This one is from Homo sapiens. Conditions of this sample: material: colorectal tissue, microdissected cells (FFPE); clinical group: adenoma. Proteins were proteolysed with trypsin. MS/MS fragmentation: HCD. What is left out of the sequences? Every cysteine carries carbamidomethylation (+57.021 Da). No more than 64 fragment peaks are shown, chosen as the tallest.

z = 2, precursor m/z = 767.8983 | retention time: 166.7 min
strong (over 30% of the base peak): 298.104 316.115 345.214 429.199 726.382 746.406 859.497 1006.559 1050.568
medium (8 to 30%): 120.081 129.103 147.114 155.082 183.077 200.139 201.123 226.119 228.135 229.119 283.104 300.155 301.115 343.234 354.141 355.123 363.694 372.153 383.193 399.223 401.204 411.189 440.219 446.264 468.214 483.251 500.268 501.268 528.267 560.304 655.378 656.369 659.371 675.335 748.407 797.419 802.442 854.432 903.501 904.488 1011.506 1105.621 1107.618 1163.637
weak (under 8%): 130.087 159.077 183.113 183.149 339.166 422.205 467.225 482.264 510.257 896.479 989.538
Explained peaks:
147.114  y1+ +K
345.214  y3+ +PT
446.264  y4+ +T
560.304  y5+ +N
659.371  y6+ +V
746.406  y7+ +S
859.497  y8+ +I
1006.559  y9+ +F
1105.621  y10+ +V
316.115  b3+ +EAD
429.199  b4+ +L
528.267  b5+ +V
675.335  b6+ +F
129.103  y1-H2O+
130.087  y1-NH3+
989.538  y9-NH3+
183.077  b2-H2O+
298.104  b3-H2O+
411.189  b4-H2O+
510.257  b5-H2O+
401.204  a4+
183.113  internal IS-H2O
201.123  internal IS
229.119  internal DL
300.155  internal ADL
399.223  internal ADLV
120.081  imm. F
Suggested sequence: EADLVFISVNTPTK via the M+1 peak
Estimated confidence: very likely
PTMs: none; Molecular formula: C69H112N16O23; Intensity explained: 55%; Cleavages seen: 10 of 13; Protein's organism: Homo sapiens; Measured neutral mass: 1533.782 Da (M+1 peak)